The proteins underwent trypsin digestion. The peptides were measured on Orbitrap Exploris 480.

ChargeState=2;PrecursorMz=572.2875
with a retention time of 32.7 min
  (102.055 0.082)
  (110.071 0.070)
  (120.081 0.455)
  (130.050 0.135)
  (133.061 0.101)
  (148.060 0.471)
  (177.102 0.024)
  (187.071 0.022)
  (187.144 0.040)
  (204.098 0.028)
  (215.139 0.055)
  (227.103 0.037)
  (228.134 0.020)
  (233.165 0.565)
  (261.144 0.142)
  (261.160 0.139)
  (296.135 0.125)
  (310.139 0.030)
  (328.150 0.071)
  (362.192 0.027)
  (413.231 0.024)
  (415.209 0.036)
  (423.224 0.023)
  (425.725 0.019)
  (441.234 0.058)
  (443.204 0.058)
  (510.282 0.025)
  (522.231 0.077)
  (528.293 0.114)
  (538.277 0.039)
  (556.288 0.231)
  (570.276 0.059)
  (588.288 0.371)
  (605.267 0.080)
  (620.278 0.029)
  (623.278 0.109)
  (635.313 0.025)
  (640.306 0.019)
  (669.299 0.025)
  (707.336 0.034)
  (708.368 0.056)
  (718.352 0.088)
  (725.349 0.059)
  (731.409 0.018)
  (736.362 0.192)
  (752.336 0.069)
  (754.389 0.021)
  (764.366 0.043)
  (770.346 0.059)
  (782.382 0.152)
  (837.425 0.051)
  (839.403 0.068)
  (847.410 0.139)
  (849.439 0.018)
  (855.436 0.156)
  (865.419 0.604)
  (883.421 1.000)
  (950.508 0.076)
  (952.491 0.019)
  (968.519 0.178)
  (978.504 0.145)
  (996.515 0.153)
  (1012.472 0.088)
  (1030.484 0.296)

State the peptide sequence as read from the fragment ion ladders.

Given a precursor m/z of 572.2875 and a charge of 2+, the neutral mass equals 1142.560 Da.

y series | from C-terminus | start H2O + H+ (19.018):
y1 148.060: +129.042 = E
y2 261.144: +113.084 = L/I
y3 362.192: +101.048 = T
y5 588.288: +226.096 = possibly E + P (order not shown)
y6 725.349: +137.061 = H
y? 1030.484: +305.135 = a gap (residues unknown)
The last y ion falls 113.08 short of MH+, which corresponds to L/I

b ladder (N-terminus first), start = proton (1.007):
b2 261.160: +260.153 = possibly F + L/I (order not shown)
b? 556.288: +295.128 = a gap (residues unknown)
b? 782.382: +226.094 = possibly E + P (order not shown)
b? 996.515: +214.133 = possibly L/I + T (order not shown)
Remainder from the last b ion to MH+ minus water: 129.04 = E

Joining the ladders at b 261.160 and y 1030.484: 147.07 = F
Joining the ladders at b 261.160 and y 725.349: 158.07 = possibly A + S, or G + T (order not shown)

Partial sequence: LF[158.07]H[226.094]TLE. Mass does not tell L from I, so L stands for either.

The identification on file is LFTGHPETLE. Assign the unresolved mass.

- TG: calculated 158.069, observed 158.07
- PE: calculated 226.095, observed 226.094
Whole peptide: calculated 1142.561 Da, measured 1142.560.

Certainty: very high
Fragment ions: 148.060: y1; 261.144: y2; 362.192: y3; 588.288: y5; 725.349: y6; 1030.484: y9; 261.160: b2; 556.288: b5; 782.382: b7; 996.515: b9; 130.050: y1-H2O; 570.276: y5-H2O; 707.336: y6-H2O; 1012.472: y9-H2O; 538.277: b5-H2O; 764.366: b7-H2O; 865.419: b8-H2O; 978.504: b9-H2O; 233.165: a2; 528.293: a5; 754.389: a7; 968.519: a9; 187.144: internal TL-CO; 215.139: internal TL; 227.103: internal PE; 296.135: internal TGH; 310.139: internal PET-H2O; 328.150: internal PET; 441.234: internal PETL; 443.204: internal FTGH; 102.055: immonium E; 110.071: immonium H; 120.081: immonium F